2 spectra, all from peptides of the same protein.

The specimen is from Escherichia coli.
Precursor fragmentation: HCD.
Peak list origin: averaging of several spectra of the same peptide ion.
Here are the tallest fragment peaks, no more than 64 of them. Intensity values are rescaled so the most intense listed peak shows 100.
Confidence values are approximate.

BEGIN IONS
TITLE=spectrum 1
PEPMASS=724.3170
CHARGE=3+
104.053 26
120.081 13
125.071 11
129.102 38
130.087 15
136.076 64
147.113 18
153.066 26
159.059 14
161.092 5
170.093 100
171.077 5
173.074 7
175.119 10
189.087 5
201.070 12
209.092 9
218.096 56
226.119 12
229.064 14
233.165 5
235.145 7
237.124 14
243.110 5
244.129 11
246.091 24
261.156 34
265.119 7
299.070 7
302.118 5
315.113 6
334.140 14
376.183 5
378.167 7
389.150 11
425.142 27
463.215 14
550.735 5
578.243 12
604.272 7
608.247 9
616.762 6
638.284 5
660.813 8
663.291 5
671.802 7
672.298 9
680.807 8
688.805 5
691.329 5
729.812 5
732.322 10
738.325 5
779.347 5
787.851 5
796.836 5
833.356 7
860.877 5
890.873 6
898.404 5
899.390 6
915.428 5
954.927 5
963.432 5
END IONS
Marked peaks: 147.113 [y1 +K]; 261.156 [y2 +N]; 376.183 [y3 +D]; 463.215 [y4 +S]; 578.243 [y5 +D]; 691.329 [y6 +I]; 738.325 [y12(2+)]; 963.432 [y16(2+)]; 246.091 [b2 +NM]; 129.102 [y1-18]; 130.087 [y1-17]; 244.129 [y2-17]; 729.812 [y12-17(2+)]; 779.347 [y13-17(2+)]; 860.877 [y14-17(2+)]; 954.927 [y16-17(2+)]; 229.064 [b2-17]; 315.113 [b3-18]; 218.096 [a2]; 161.092 [int ST-28]; 171.077 [int ST-18]; 189.087 [int ST]; 237.124 [int TY-28]; 243.110 [int NQ]; 265.119 [int TY]; 104.053 [imm(M)]; 136.076 [imm(Y)]
Possible sequences:
* NMSTYVDYIINQIDSDNK with a potassium ion in place of a proton (+37.956 Da); the site is not settled (0.99)

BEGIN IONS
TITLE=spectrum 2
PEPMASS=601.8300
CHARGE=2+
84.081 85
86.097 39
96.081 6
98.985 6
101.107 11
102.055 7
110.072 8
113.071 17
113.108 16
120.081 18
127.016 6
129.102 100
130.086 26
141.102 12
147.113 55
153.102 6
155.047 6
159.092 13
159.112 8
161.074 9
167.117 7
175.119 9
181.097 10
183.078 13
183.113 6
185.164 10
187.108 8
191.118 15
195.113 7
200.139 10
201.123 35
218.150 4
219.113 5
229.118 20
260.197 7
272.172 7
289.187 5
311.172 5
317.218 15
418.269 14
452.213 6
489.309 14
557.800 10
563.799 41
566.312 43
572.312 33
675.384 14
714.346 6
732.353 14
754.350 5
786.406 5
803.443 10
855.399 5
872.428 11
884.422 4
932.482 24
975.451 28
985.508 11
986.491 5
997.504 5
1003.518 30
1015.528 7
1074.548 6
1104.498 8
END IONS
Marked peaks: 147.113 [y1 +K]; 260.197 [y2 +L]; 317.218 [y3 +G]; 418.269 [y4 +T]; 489.309 [y5 +A]; 675.384 [y6 +W]; 803.443 [y7 +Q]; 932.482 [y8 +E]; 1003.518 [y9 +A]; 714.346 [b5]; 129.102 [y1-18]; 130.086 [y1-17]; 786.406 [y7-17]; 985.508 [y9-18]; 986.491 [y9-17]; 84.081 [imm(K-17)]; 86.097 [imm(L/I)]; 101.107 [imm(K)]; 102.055 [imm(E)]; 159.092 [imm(W)]
Possible sequences:
* K(+71.04)AEQWATGLK (0.99)

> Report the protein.
Outer membrane porin F (ompF, P02931).

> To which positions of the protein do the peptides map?
KAEQWATGLK (232-241), NMSTYVDYIINQIDSDNK (328-345).

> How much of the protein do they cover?
They account for 28 of the protein's 362 residues (8%).